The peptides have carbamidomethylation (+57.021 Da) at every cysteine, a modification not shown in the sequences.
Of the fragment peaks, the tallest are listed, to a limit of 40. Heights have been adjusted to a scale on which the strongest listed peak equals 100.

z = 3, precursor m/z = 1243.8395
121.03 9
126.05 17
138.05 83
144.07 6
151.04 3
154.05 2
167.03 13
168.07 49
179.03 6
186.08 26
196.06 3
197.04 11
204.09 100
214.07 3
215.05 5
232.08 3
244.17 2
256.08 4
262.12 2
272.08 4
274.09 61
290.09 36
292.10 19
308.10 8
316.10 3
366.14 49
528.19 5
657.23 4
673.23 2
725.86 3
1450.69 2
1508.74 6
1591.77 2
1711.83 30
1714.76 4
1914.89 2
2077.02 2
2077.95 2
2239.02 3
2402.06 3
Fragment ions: none made
Sequence: unassigned
Observed mass: 3728.497 Da

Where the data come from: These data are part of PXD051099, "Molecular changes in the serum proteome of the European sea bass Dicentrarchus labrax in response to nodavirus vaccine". Sample source (organism): Dicentrarchus labrax. Experimental condition: material: blood serum. Enzymatic digestion was performed using trypsin. The peptides were measured on Orbitrap Exploris 480.